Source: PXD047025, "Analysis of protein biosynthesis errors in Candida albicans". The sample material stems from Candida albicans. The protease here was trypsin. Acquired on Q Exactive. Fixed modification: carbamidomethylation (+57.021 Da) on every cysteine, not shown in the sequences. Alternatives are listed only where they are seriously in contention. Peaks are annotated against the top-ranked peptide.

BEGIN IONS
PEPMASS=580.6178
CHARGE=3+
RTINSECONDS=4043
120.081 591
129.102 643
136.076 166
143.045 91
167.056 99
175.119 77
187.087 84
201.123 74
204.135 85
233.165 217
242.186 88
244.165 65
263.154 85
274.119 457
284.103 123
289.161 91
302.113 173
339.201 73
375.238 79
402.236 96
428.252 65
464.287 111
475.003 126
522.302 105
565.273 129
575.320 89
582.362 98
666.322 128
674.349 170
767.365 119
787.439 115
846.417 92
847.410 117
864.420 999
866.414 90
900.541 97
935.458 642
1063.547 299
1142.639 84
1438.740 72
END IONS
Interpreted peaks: 120.081 is imm F | 175.119 is y1 | 242.186 is int. IK | 274.119 is a2 | 284.103 is b2-H2O | 289.161 is y2 | 302.113 is b2 | 428.252 is int. DIKA | 565.273 is y4 | 666.322 is y5 | 767.365 is y6 | 846.417 is y7-H2O | 864.420 is y7 | 935.458 is y8 | 1063.547 is y9 | 1438.740 is y12
Best hit: DWFDIKAPTTFENR (high, 99%)
Formula: C80H114N20O24 | Error: +0.0 ppm | Intensity explained: 58% | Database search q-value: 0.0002 | From protein: Small ribosomal subunit protein eS1 (RPS1, P40910) | Residues: 28-41 | Stretches of unproven order: D1-W2, F3-I5, F11-E12